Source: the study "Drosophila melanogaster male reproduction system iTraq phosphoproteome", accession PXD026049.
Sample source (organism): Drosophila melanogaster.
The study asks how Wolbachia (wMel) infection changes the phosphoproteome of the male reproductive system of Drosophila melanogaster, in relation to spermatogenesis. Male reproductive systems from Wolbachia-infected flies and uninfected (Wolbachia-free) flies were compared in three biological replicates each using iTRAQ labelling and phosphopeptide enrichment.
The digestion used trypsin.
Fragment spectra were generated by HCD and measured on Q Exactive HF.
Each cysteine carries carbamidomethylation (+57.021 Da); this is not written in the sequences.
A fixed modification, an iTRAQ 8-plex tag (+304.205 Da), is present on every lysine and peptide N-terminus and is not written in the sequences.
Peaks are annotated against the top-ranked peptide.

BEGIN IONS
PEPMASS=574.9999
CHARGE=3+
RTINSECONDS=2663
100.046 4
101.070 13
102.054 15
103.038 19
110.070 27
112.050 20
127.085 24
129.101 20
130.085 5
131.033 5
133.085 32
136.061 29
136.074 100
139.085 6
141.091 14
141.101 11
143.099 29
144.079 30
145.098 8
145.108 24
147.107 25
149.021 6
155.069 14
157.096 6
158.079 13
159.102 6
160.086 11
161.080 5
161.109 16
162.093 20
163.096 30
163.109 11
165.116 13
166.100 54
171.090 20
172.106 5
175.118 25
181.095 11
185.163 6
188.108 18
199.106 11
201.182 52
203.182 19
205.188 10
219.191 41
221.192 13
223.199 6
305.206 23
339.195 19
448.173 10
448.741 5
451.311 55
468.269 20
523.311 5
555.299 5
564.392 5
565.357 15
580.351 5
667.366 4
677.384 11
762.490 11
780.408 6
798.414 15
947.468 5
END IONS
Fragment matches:
451.311	y_1 +K
564.392	y_2 +L
762.490	y_4 +PT
468.269	b_1 +Y
555.299	b_2 +S
798.414	b_5 +VSG
780.408	b_5-H2O
136.074	imm Y
305.206	tag ion
Suggested sequence: YSVSGYPTLK
Confidence in the match: near certain
Chemical formula: C66[13C]14H127N17[15N]2O22
Error: -2.0 ppm
Explained intensity: 21%
Bond coverage: 6 of 9
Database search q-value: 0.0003
Precursor neutral mass: 1721.978 Da